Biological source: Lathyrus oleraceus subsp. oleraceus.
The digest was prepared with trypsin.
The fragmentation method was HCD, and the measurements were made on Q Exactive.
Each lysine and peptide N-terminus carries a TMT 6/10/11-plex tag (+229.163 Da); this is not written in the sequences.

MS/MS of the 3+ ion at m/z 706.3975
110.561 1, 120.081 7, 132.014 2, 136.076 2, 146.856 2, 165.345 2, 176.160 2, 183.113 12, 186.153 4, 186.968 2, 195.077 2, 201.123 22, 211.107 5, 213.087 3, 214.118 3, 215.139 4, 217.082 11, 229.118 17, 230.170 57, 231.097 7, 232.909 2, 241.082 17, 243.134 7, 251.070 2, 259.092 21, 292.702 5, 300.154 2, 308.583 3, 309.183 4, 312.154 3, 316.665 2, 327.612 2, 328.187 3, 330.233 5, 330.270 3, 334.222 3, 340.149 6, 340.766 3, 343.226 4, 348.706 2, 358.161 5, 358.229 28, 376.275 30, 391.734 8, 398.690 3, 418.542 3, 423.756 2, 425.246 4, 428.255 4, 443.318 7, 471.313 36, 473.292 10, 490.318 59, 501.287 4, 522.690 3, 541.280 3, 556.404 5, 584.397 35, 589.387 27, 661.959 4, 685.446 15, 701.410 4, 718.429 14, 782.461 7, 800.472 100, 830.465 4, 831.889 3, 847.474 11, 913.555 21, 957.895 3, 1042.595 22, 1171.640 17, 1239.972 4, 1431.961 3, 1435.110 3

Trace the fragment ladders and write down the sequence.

A neutral mass of 2116.171 Da follows from the precursor at m/z 706.3975 with charge 3+.

y ions read from the C-terminal end; the starting point is water plus a proton (19.018):
y1 376.275: +357.257 = K(+229.16)
y2 490.318: +114.043 = N
y3 589.387: +99.069 = V
y4 718.429: +129.042 = E
y5 847.474: +129.045 = E
What remains between the final y ion and the whole peptide (MH+)? 1269.70 = residues not identified by this step

b series, N-terminal residue first, counted from a proton (1.007):
b1 358.229: +357.222 = Q with the terminal +229.16
b2 471.313: +113.084 = L/I
b3 584.397: +113.084 = L/I
b4 685.446: +101.049 = T
b5 800.472: +115.026 = D
b6 913.555: +113.083 = L/I
b7 1042.595: +129.040 = E
b8 1171.640: +129.045 = E

Across the two ladders, b 1171.640 to the complement of y 847.474: 99.07 = V

The peptide matched here is QLLTDLEEVEEVNK; its mass is calculated as 2116.167 Da. Note that the steps do not separate L from I.

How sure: secure
Identified fragments:
376.28: y1
490.32: y2
589.39: y3
718.43: y4
847.47: y5
358.23: b1
471.31: b2
584.40: b3
685.45: b4
800.47: b5
913.56: b6
1042.60: b7
1171.64: b8
473.29: y2-NH3
701.41: y4-NH3
782.46: b5-H2O
330.23: a1
443.32: a2
556.40: a3
201.12: internal DL-CO
214.12: internal VN
215.14: internal LT
217.08: internal TD
229.12: internal DL
231.10: internal EE-CO
241.08: internal EE-H2O
243.13: internal LE
259.09: internal EE
340.15: internal DLE-H2O
358.16: internal DLE
230.17: whole tag